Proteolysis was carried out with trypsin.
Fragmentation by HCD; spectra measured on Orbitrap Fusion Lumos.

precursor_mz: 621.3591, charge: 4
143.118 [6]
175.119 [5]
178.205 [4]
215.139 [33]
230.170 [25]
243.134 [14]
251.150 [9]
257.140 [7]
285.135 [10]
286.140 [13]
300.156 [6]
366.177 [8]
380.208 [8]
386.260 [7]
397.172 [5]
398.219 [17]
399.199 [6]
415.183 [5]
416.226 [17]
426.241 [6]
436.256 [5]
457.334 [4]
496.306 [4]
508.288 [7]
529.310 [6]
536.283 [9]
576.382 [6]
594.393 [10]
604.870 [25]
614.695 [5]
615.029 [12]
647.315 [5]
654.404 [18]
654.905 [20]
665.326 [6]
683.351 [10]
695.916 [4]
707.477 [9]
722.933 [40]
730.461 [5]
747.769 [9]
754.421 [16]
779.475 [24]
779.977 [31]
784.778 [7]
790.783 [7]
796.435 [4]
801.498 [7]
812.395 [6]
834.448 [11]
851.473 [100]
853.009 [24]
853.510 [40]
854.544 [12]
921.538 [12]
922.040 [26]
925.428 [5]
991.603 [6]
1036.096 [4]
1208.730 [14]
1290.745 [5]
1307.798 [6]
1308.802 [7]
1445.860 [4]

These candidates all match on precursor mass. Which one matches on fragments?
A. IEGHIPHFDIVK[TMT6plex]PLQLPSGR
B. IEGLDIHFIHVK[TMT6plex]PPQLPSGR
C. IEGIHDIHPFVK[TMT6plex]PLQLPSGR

B, sequence IEGLDIHFIHVK[TMT6plex]PPQLPSGR. b and y ion matches: 5 for A, 17 for B and 7 for C.

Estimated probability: 99%
Assignments:
m/z 175.119: y1+
m/z 416.226: y4+
m/z 529.310: y5+
m/z 754.421: y7+
m/z 851.473: y8+
m/z 426.241: y8++
m/z 1208.730: y9+
m/z 604.870: y9++
m/z 1307.798: y10+
m/z 654.404: y10++
m/z 722.933: y11++
m/z 779.475: y12++
m/z 853.009: y13++
m/z 921.538: y14++
m/z 614.695: y14+++
m/z 243.134: b2+
m/z 300.156: b3+
m/z 398.219: y4-H2O+
m/z 399.199: y4-NH3+
m/z 834.448: y8-NH3+
m/z 215.139: a2+
m/z 251.150: internal IH
m/z 257.140: internal HF-CO
m/z 285.135: internal HF
m/z 286.140: internal GLD
m/z 366.177: internal DIH
m/z 415.183: internal EGLD
m/z 436.256: internal PPQL
m/z 457.334: internal VK[TMT6plex]
m/z 594.393: internal HVK[TMT6plex]
m/z 707.477: internal IHVK[TMT6plex]
m/z 230.170: whole tag
m/z 615.029: y14+++ M+1
m/z 654.905: y10++ M+1
m/z 779.977: y12++ M+1
m/z 853.510: y13++ M+1
m/z 1308.802: y10+ M+1